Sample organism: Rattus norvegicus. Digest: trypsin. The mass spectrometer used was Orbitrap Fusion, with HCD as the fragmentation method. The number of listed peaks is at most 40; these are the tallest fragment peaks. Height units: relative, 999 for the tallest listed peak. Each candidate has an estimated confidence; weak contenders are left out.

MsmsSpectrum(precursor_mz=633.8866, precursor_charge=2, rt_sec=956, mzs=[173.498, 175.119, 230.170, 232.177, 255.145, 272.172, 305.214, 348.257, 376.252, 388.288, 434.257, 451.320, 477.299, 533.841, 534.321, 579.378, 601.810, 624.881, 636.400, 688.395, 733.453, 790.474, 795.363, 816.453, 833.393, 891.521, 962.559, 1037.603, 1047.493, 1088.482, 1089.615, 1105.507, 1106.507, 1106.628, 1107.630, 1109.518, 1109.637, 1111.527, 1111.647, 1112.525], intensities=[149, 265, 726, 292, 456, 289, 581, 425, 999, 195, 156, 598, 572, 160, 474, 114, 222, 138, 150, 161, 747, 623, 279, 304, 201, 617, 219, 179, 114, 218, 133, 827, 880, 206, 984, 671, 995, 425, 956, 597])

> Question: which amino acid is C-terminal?
Lysine, written K.

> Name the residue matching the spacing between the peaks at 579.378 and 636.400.
The separation is 57.022, consistent with glycine (G) at residue mass 57.021.

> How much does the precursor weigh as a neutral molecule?
1265.759 Da, calculated as (m/z − 1.00728) × 2.

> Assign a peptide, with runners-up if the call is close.
(tmtpro)-ATGPGQK(tmtpro), 0.99

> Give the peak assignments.
tag ion 305.21
a1 348.26
b1 376.25
y1 451.32
b2 477.30
b3 534.32
y2 579.38
parent-H2O²⁺ 624.88
y3 636.40
b5 688.40
y4 733.45
y5 790.47
b6 816.45
y6 891.52

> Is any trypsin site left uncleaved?
Zero missed sites.